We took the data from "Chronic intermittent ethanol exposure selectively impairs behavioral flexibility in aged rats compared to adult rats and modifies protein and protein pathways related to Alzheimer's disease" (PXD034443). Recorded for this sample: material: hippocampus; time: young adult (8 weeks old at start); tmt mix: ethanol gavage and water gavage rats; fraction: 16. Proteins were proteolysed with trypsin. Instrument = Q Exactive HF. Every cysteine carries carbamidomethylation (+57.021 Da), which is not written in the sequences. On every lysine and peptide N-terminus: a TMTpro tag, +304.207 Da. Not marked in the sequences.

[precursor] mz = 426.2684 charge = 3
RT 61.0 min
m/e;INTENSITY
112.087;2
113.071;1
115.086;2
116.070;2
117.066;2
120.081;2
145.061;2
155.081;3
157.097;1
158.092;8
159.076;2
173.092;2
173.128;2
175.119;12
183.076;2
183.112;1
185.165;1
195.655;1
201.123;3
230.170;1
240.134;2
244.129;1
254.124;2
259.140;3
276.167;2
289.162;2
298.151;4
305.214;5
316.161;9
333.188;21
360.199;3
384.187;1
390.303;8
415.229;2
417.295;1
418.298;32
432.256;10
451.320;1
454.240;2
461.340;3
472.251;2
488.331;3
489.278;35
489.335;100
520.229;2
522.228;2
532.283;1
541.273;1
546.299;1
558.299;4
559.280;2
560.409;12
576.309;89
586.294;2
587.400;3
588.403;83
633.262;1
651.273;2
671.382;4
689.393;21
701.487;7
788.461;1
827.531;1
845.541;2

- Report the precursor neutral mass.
  It comes to 1275.783 Da, via (m/z − 1.00728) × 3.

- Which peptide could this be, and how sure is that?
  IAVISGVGTR
Confidence: almost certain, 99%

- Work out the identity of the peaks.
  y1 = 175.119, y2 = 276.167, y3 = 333.188, y4 = 432.256, y5 = 489.278, y6 = 576.309, y7 = 689.393, y8 = 788.461, b1 = 418.298, b2 = 489.335, b3 = 588.403, b4 = 701.487, b6 = 845.541, y1-NH3 = 158.092, y2-NH3 = 259.140, y3-NH3 = 316.161, y4-NH3 = 415.229, y5-NH3 = 472.251, y6-H2O = 558.299, y6-NH3 = 559.280, y7-H2O = 671.382, b6-H2O = 827.531, a1 = 390.303, a2 = 461.340, a3 = 560.409, internal SG-CO = 117.066, internal SG = 145.061, internal GV = 157.097, internal GT = 159.076, internal IS-CO = 173.128, internal IS-H2O = 183.112, internal IS = 201.123, internal SGV = 244.129, immonium R-NH3 = 112.087, tag ion = 305.214

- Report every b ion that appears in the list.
  b1, b2, b3, b4 and b6.